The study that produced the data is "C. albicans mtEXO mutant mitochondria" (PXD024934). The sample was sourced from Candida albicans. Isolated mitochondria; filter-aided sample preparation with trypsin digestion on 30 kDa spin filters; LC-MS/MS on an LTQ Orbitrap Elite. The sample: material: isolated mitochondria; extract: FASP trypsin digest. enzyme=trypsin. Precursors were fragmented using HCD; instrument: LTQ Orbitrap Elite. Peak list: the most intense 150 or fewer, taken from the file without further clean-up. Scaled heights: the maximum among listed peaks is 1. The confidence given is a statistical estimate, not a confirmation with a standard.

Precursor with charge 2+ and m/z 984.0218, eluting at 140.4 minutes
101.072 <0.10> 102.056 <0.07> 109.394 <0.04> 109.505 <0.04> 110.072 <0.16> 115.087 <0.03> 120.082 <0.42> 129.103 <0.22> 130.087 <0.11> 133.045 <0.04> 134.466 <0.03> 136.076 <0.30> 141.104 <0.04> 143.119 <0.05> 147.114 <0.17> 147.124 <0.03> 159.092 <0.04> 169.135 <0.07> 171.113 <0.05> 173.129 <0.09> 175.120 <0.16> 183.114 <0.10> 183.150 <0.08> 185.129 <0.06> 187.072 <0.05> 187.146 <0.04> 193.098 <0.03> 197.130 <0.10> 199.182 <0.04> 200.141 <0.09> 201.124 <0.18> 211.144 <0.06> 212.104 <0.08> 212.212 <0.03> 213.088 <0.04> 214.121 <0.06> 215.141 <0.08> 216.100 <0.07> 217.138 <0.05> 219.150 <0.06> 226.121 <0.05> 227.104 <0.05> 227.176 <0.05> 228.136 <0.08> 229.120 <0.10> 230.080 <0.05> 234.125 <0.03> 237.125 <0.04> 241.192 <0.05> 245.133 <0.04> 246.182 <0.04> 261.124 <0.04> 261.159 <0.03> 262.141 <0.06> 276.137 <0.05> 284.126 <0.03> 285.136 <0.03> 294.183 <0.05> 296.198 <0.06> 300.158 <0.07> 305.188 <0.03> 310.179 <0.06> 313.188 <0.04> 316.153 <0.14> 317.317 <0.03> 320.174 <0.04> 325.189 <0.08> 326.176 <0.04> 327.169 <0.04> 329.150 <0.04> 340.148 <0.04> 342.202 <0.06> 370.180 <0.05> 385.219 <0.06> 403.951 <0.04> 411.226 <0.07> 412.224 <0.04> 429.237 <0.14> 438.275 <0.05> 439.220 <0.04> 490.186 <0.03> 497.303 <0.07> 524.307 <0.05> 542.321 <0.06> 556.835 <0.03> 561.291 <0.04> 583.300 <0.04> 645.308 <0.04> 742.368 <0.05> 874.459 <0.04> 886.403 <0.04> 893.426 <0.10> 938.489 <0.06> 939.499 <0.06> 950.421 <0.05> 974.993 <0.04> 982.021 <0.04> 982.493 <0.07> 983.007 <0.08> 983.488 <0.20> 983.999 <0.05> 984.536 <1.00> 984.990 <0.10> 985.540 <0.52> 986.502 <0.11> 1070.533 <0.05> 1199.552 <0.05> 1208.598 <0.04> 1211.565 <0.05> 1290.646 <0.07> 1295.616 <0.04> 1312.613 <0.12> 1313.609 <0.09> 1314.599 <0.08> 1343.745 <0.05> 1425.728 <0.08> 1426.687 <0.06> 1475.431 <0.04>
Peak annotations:
E immonium: 102.056
y1-H2O: 129.103
y1-NH3: 130.087
Y immonium: 136.076
y1: 147.114
a2: 173.129
b2-H2O: 183.114
b2: 201.124
y2: 246.182
b3-H2O: 296.198
int. NVV: 313.188
int. SLD: 316.153
int. LDL: 342.202
b4-H2O: 411.226
b4: 429.237
b5-H2O: 524.307
b5: 542.321
y8: 938.489
y8 M+1: 939.499
precursor-H2O++: 974.993
y11-NH3: 1295.616
y11: 1312.613
y11 M+1: 1313.609
y12: 1425.728
Best hit: LSLDLINEMTYTNNVVK
Estimated confidence: probable
Modified residues: none; Molecular formula: C86H143N21O29S; Mass error: +10.6 ppm; Intensity explained: 25%; Source protein: C-22 sterol desaturase ERG5 (ERG5, G1UB11); Taxon: Candida albicans; Observed mass: 1966.029 Da; Order not shown by the fragments: L1-S2, L3-D4, N7-M9, T10-V15